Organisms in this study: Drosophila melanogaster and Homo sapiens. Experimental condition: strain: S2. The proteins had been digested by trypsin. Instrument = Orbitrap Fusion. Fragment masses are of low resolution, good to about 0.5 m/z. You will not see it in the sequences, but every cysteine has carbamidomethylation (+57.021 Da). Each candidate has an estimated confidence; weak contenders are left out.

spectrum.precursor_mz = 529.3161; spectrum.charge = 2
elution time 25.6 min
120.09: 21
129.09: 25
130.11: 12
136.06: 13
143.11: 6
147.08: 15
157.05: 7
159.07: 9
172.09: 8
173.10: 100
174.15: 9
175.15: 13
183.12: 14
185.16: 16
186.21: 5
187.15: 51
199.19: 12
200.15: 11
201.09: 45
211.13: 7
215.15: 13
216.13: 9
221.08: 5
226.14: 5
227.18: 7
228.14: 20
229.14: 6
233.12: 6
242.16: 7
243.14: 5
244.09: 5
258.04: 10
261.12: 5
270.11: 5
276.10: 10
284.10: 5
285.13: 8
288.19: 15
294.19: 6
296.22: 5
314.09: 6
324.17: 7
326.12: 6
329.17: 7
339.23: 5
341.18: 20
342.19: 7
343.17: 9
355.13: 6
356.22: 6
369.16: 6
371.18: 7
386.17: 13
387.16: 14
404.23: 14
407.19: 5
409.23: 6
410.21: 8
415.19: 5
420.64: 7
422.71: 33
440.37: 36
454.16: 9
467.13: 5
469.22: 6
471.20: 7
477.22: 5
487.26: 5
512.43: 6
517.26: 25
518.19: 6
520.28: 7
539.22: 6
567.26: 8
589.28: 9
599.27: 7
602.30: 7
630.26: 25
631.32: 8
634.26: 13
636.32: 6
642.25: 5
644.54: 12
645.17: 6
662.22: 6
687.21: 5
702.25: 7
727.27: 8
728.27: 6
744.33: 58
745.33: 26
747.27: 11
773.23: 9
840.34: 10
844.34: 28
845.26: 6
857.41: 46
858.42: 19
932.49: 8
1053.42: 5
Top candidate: SLINLLQEK, probability 95%
Formula: C47H84N12O15
Mass error: -0.2 ppm
From protein: Retrovirus-related Gag polyprotein from copia-like transposable element 17.6 (gag, P04282)
Location: 181-189
Neutral mass: 1056.618 Da
Order taken from the database: S1-L2
Assigned peaks:
* 129.09 = y1-H2O
* 147.08 = y1
* 173.10 = a2
* 183.12 = b2-H2O
* 201.09 = b2
* 258.04 = y2-H2O
* 276.10 = y2
* 296.22 = b3-H2O
* 314.09 = b3
* 386.17 = y3-H2O
* 387.16 = y3-NH3
* 404.23 = y3
* 410.21 = b4-H2O
* 517.26 = y4
* 518.19 = y4 isotope
* 630.26 = y5
* 631.32 = y5 isotope
* 636.32 = b6-H2O
* 727.27 = y6-NH3
* 744.33 = y6
* 745.33 = y6 isotope
* 857.41 = y7
* 858.42 = y7 isotope